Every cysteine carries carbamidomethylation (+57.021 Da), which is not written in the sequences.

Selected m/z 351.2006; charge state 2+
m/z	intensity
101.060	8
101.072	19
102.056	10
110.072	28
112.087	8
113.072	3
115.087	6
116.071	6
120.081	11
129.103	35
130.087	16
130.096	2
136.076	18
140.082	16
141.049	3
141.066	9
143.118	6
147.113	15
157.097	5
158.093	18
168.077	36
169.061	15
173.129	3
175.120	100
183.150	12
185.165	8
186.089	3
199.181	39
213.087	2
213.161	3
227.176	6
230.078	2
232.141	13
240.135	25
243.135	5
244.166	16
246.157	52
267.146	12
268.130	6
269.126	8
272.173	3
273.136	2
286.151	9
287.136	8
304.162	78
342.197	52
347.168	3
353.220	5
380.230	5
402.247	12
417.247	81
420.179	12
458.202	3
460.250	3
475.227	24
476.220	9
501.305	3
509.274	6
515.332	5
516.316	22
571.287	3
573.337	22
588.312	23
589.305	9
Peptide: LLDGGAR (prob. 0.95)
Modifications: none | Precursor mass error: -0.2 ppm | Share of listed intensity explained: 29% | Bonds covered: 4 of 6 | Order not shown by the fragments: D3-G5
Explained peaks: 112.087 immonium R-NH3, 158.093 y1-NH3, 175.120 y1, 186.089 internal GGA, 199.181 a2, 227.176 b2, 230.078 internal DGG, 246.157 y2, 286.151 y3-NH3, 458.202 y5-NH3, 475.227 y5, 509.274 b6-H2O, 571.287 y6-NH3, 588.312 y6

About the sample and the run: Sample organism: Homo sapiens. GFP-Trap pulldown from HEK293T lysates; SDS-PAGE short run, lanes cut into five bands, in-gel reduction, alkylation and trypsin digestion; nano-LC C18 30-min gradient on Q Exactive, top-10 DDA HCD. Sample conditions: strain: HEK293T; material: cell lysate; genotype: transient expression of GFP; treatment: GFP bait (control); medium: DMEM with 10% fetal bovine serum; extract: GFP-Trap pulldown. Cleaved with trypsin. These are HCD spectra acquired on Orbitrap Fusion Lumos.